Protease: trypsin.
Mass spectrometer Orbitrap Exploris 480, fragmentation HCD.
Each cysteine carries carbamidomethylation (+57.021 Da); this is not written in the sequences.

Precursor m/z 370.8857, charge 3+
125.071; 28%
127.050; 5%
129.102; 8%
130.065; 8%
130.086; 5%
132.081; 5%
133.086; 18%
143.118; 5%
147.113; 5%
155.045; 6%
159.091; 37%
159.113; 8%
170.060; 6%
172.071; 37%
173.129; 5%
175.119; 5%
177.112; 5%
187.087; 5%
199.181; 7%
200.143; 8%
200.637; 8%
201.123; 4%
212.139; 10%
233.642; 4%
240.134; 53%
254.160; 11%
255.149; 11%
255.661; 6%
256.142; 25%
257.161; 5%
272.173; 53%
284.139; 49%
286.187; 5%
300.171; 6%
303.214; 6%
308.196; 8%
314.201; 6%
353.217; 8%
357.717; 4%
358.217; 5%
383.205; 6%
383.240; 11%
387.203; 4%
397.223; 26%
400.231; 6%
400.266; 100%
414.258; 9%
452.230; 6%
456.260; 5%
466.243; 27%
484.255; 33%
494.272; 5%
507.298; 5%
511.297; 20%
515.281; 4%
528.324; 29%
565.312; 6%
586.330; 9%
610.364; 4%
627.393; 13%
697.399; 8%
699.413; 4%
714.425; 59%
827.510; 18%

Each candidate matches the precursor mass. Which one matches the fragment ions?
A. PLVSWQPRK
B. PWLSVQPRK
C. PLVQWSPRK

It is B, PWLSVQPRK. Counting the matched b and y ions gives 6 for A, 15 for B and 5 for C.

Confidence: firm, 99%
Ions assigned:
y1-H2O+	129.102
y1-NH3+	130.086
y1+	147.113
W immonium	159.091
internal-LS-CO	173.129
y3++	200.637
internal-LS	201.123
internal-PR	254.160
a2+	256.142
b2+	284.139
y2-NH3+	286.187
internal-WL	300.171
y2+	303.214
y5++	314.201
y6++	357.717
y3-NH3+	383.240
internal-WLS	387.203
b3+	397.223
y3+	400.266
y7++	414.258
a4+	456.260
b4-H2O+	466.243
b4+	484.255
y8++	507.298
y4-NH3+	511.297
y4+	528.324
b5-H2O+	565.312
y5-NH3+	610.364
y5+	627.393
y6-NH3+	697.399
y6+	714.425
y7+	827.510